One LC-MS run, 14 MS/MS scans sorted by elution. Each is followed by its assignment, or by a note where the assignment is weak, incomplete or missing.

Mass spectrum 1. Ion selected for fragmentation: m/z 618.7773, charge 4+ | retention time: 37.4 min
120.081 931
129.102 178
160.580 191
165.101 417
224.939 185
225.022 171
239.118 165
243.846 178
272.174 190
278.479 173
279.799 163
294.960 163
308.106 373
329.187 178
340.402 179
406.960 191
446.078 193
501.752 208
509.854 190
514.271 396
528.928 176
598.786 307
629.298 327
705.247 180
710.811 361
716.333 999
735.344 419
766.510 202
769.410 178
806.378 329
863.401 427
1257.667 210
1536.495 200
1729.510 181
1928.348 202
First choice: FC(+57.02)PKEERESEQTSFSDQNPR as its M+1 isotope
Posterior probability: 90%
Chemical formula: C102H155N31O39S | Share of listed intensity explained: 41%
Labelled peaks: 716.333 y6; 120.081 immonium F; 863.401 y7; 514.271 y4; 308.106 b2; 710.811 b11^2; 629.298 y5; 272.174 y2

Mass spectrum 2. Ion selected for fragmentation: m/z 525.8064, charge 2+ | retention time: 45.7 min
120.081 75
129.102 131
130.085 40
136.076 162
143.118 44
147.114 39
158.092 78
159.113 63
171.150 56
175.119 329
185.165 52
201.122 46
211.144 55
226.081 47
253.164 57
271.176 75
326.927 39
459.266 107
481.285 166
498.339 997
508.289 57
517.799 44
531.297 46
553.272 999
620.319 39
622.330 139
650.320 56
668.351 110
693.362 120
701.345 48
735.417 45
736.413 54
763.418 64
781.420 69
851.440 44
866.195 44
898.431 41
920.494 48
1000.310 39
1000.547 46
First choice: LRDAD(-18.01)PILR
Posterior probability: 50%
Could also be: LRD(-18.01)ADPILR (40%)
Labelled peaks under the best match: 553.272 b5; 498.339 y4; 175.119 y1; 622.330 a6; 158.092 y1-NH3; 271.176 y2-NH3; 781.420 y7; 253.164 b2-NH3; 650.320 b6; 211.144 internal PI; 920.494 y8-NH3

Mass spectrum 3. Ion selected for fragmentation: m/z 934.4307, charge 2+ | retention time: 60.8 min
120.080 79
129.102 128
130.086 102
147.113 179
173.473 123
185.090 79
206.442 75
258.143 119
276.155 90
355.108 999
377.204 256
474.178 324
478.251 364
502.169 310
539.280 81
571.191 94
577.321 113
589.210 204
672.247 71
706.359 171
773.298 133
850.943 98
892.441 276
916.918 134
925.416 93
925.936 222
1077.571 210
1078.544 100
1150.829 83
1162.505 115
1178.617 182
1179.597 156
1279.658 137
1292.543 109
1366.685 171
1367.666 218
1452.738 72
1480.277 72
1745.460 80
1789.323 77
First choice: C(+57.02)PN(-17.03)FSTTGKWEVTTEK
Posterior probability: 75%
Labelled peaks: 355.108 b3; 478.251 y4; 474.178 a4; 502.169 b4; 892.441 y7; 377.204 y3; 1077.571 y9; 589.210 b5; 1178.617 y10; 147.113 y1; 1366.685 y12; 706.359 y6; 1279.658 y11; 773.298 b7-H2O; 129.102 y1-H2O; 258.143 y2-H2O; 1162.505 b10; 577.321 y5; 130.086 y1-NH3; 571.191 b5-H2O; 925.416 parent-H2O^2; 276.155 y2; 539.280 y9^2; 120.080 immonium F; 672.247 b6-H2O

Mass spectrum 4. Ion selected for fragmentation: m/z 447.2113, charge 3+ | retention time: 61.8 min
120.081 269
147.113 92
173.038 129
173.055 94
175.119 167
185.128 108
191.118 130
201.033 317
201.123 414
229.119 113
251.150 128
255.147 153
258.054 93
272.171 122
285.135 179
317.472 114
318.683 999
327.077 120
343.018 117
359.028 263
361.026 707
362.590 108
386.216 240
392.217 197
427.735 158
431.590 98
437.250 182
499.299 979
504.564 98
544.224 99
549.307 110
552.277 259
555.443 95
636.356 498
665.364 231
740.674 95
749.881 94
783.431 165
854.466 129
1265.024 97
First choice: C(+39.99)GGDIAFHLNPR
Posterior probability: 75%
Labelled peaks: 318.683 y5^2; 499.299 y4; 636.356 y5; 201.123 internal DI-CO; 201.033 b2; 120.081 immonium F; 386.216 y3; 392.217 y6^2; 285.135 internal FH; 175.119 y1; 783.431 y6; 427.735 y7^2; 255.147 y2-NH3; 173.038 a2; 854.466 y7; 251.150 internal HL; 272.171 y2; 229.119 internal DI; 185.128 internal IA; 173.055 internal GD; 258.054 b3

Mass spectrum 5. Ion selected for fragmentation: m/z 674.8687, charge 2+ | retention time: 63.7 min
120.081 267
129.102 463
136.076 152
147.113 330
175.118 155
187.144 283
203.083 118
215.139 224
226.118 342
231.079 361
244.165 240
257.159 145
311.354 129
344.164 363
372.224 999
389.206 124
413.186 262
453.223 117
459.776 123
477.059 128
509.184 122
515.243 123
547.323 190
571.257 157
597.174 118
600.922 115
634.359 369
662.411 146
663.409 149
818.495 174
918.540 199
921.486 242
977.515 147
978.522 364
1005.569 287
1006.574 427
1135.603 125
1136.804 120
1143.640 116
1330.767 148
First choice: (+27.99)-AMLSTGFKIPQK
Posterior probability: 40%
Labelled peaks: 372.224 y3; 129.102 y1-H2O; 344.164 b3; 231.079 b2; 147.113 y1; 1005.569 y9; 120.081 immonium F; 413.186 b4-H2O; 918.540 y8; 571.257 b6-H2O; 977.515 b9; 257.159 y2-H2O; 459.776 y8^2; 203.083 a2

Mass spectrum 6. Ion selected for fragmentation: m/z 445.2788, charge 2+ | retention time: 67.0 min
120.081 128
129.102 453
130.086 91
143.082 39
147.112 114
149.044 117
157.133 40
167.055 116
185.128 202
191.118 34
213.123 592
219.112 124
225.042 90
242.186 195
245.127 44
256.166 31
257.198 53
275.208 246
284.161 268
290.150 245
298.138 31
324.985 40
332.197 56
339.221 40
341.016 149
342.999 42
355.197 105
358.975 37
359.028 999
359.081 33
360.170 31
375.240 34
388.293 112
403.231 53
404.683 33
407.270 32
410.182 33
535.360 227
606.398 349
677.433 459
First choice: (+27.99)-ALAAFLKK
Posterior probability: 85%
Chemical formula: C43H72N10O10 | Mass error: -0.3 ppm | Share of listed intensity explained: 69%
Labelled peaks: 213.123 b2; 677.433 y6; 129.102 y1-H2O; 606.398 y5; 284.161 b3; 275.208 y2; 290.150 internal AAF; 535.360 y4; 185.128 a2; 242.186 internal LK; 120.081 immonium F; 219.112 internal AF; 147.112 y1; 388.293 y3; 355.197 b4; 130.086 y1-NH3; 332.197 internal AFL; 257.198 y2-H2O; 403.231 internal LAAF; 339.221 y6^2; 143.082 internal AA; 191.118 internal AF-CO; 256.166 a3

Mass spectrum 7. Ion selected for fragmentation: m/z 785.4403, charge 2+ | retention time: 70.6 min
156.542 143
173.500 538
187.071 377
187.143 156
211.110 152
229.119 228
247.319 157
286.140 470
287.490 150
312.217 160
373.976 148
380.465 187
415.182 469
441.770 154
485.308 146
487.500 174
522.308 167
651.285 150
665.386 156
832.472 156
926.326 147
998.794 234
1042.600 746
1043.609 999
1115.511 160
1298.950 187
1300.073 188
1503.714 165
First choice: (+27.99)-SLGEIPIVESEIKK
Posterior probability: 40%
Labelled peaks: 1042.600 y9; 286.140 b3; 415.182 b4; 229.119 b2; 832.472 y7; 211.110 b2-H2O

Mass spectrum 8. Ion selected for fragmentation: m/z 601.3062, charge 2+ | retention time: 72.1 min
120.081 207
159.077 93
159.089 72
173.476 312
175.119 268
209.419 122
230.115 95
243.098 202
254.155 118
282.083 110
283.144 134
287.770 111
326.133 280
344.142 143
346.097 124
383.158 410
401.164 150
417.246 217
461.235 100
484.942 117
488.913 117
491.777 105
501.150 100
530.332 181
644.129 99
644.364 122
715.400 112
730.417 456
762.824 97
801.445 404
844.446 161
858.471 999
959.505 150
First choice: (+27.99)-DVTGAEALLER
Posterior probability: 90%
Chemical formula: C50H84N14O20 | Mass error: -0.7 ppm | Share of listed intensity explained: 62%
Labelled peaks: 858.471 y8; 730.417 y6; 383.158 b4-H2O; 801.445 y7; 326.133 b3-H2O; 175.119 y1; 417.246 y3; 243.098 b2; 530.332 y4; 959.505 y9; 401.164 b4; 344.142 b3; 230.115 internal TGA; 159.077 internal TG

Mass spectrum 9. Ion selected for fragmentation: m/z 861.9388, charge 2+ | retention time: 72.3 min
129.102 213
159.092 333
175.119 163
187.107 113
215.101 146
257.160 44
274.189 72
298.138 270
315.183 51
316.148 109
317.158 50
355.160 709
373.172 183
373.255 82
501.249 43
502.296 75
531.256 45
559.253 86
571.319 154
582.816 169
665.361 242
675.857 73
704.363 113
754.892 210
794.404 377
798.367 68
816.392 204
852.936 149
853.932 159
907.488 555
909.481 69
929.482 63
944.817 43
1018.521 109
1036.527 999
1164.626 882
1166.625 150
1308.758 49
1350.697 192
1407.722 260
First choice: (+27.99)-SVTGWKEIEYEVVR
Posterior probability: 85%
Chemical formula: C78H119N19O25 | Mass error: +0.3 ppm | Share of listed intensity explained: 89%
Labelled peaks: 1036.527 y8; 1164.626 y9; 355.160 b4-H2O; 907.488 y7; 794.404 y6; 159.092 immonium W; 298.138 b3-H2O; 1407.722 y11; 665.361 y5; 754.892 y12^2; 816.392 b7; 1350.697 y10; 373.172 b4; 582.816 y9^2; 175.119 y1; 852.936 parent-H2O^2; 215.101 b2; 704.363 y11^2; 187.107 a2; 1018.521 y8-H2O; 316.148 b3; 559.253 b5; 373.255 y3; 502.296 y4; 675.857 y10^2; 274.189 y2; 798.367 b7-H2O; 929.482 b8; 315.183 internal WK; 531.256 a5; 257.160 y2-NH3; 501.249 internal GWKE

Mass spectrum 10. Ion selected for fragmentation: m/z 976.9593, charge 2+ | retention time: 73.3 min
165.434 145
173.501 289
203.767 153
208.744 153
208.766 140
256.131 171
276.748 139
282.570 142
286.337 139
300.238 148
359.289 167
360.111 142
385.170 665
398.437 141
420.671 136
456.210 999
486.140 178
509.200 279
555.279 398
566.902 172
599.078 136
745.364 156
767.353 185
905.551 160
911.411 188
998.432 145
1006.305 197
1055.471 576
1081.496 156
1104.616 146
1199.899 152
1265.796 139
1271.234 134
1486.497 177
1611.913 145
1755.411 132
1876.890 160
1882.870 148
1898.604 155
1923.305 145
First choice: (+27.99)-NLEAVETLGSTSTIC(+57.02)SDK
Posterior probability: 40%
Labelled peaks: 456.210 b4; 385.170 b3; 1055.471 y10; 555.279 b5; 509.200 y4; 911.411 y8; 767.353 b7-H2O; 256.131 b2; 998.432 y9

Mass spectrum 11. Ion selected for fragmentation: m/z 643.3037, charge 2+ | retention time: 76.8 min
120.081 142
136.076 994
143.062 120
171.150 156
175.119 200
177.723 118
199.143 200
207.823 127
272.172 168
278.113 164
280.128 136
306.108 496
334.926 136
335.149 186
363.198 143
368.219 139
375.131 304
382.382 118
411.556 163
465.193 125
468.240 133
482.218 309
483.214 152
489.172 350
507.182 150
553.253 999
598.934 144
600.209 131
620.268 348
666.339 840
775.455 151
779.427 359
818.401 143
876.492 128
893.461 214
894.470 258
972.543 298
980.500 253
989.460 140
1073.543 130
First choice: (+27.99)-NYSNLLAFC(+57.02)R
Posterior probability: 90%
Chemical formula: C56H84N16O17S | Mass error: +0.6 ppm | Share of listed intensity explained: 65%
Labelled peaks: 553.253 y4; 136.076 immonium Y; 666.339 y5; 306.108 b2; 779.427 y6; 489.172 b4-H2O; 620.268 b5; 482.218 y3; 375.131 b3-H2O; 980.500 y8; 893.461 y7; 175.119 y1; 335.149 y2; 278.113 a2; 507.182 b4; 120.081 immonium F; 465.193 y3-NH3

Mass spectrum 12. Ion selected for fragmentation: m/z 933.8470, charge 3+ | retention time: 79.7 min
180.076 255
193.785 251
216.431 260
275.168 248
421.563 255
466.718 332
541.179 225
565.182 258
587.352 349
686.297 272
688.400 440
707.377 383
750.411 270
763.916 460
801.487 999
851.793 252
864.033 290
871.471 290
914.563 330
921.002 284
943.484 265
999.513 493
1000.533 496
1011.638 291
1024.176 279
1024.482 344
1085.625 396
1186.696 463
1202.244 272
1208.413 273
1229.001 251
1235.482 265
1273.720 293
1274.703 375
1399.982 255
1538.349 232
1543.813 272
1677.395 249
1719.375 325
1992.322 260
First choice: (+27.99)-ILESDRKEPLFGISTGNIITGLAAGAK
Posterior probability: 30%
Labelled peaks: 801.487 y9; 999.513 b8; 1186.696 y13; 763.916 b13^2; 688.400 y8; 1085.625 y12; 707.377 b12^2; 587.352 y7; 914.563 y10; 1273.720 y14; 943.484 b17^2; 275.168 y3

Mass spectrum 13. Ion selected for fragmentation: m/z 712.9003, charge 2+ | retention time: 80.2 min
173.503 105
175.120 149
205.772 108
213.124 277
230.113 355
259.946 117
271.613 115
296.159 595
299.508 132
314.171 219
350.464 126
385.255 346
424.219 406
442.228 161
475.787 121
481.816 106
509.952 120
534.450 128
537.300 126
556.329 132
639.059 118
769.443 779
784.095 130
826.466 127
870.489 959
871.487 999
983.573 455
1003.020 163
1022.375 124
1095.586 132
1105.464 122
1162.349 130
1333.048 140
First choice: (+27.99)-LATQLTGPVMPIR
Posterior probability: 85%
Chemical formula: C63H109N17O18S | Mass error: +0.2 ppm | Share of listed intensity explained: 72%
Labelled peaks: 871.487 y8 13C; 870.489 y8; 769.443 y7; 296.159 b3-H2O; 983.573 y9; 424.219 b4-H2O; 230.113 internal TQ; 385.255 y3; 213.124 b2; 314.171 b3; 442.228 b4; 175.120 y1; 556.329 y10^2; 537.300 b5-H2O

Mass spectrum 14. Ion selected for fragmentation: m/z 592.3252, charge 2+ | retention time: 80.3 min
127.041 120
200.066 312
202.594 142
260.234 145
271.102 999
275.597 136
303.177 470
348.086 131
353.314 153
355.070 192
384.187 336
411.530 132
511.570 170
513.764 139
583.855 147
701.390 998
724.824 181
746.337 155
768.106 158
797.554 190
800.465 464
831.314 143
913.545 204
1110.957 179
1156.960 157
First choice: (+27.99)-NGALVGLLDGAR
Posterior probability: 35%
Labelled peaks: 271.102 b3; 701.390 y7; 303.177 y3; 800.465 y8; 384.187 b4; 200.066 b2; 913.545 y9

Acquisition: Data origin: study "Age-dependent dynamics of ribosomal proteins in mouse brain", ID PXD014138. The sample was taken from Mus musculus. Conditions of this sample: strain: CD-1 IGS. The proteins underwent trypsin digestion. Instrument | Orbitrap Fusion.